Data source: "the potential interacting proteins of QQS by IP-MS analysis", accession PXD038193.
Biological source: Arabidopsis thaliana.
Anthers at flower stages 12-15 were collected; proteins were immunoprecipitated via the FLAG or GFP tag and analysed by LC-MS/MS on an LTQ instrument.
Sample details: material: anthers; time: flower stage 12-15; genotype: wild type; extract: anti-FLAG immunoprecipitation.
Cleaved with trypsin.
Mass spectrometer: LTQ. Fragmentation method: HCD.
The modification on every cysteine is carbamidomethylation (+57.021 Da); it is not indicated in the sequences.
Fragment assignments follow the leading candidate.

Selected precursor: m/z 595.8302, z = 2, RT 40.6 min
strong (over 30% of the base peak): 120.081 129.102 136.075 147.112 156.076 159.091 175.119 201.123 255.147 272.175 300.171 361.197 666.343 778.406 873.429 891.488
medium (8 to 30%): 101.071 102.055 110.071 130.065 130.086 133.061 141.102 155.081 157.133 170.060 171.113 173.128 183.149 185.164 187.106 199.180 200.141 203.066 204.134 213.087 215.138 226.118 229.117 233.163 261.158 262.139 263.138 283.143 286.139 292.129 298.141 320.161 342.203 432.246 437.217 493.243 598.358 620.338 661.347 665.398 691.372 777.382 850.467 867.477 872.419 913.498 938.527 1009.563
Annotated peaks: y1 = 175.119 | y6 = 620.338 | y7 = 691.372 | y8 = 778.406 | y9 = 891.488 | b2 = 300.171 | a2 = 272.175 | W immonium = 159.091
Proposed peptide: WLISASSALSR (confident, 99%)
Modifications: none
Molecular formula: C53H87N15O16
Monoisotopic mass: 1189.6455 Da
Intensity explained: 26%